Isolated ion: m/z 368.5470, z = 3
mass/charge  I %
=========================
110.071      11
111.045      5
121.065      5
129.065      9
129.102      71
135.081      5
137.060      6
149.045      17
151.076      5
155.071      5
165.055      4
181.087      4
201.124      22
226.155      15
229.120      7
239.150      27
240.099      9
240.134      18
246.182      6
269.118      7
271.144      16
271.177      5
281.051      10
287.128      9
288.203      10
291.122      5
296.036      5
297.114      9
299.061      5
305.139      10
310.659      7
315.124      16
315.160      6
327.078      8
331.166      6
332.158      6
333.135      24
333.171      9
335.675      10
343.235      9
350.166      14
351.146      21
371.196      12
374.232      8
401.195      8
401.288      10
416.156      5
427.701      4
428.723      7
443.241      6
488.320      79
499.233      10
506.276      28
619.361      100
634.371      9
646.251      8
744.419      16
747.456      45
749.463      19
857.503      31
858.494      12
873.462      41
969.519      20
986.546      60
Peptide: VEQKMSIRI
Conf.: very strong, 99%
Close rivals: -
Modifications: none
Calculated monoisotopic mass: 1102.6169 Da
Matched intensity: 38%
Cleavages seen: 6 of 8
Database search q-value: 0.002
Source protein: Calcineurin B homologous protein 2 (CHP2, O43745)
Taxon: Homo sapiens
Observed mass: 1102.619 Da
Order not fixed by the main ion series: V1-E2, R8-I9
What each peak is:
* 201.124 = a2+
* 229.120 = b2+
* 271.177 = y2-NH3+
* 288.203 = y2+
* 374.232 = y6++
* 401.288 = y3+
* 488.320 = y4+
* 619.361 = y5+
* 747.456 = y6+
* 857.503 = y7-H2O+
* 858.494 = y7-NH3+
* 986.546 = y8-H2O+

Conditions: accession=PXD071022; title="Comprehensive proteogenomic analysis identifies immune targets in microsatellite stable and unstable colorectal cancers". Sample source (organism): Homo sapiens. Recorded for this sample: material: primary tumor tissue (large intestine); clinical group: mucinous adenocarcinoma; extract: HLA class I peptides (W6/32 immunoprecipitation). The samples were not digested with a protease. Measurements were performed with Orbitrap Ascend as the instrument.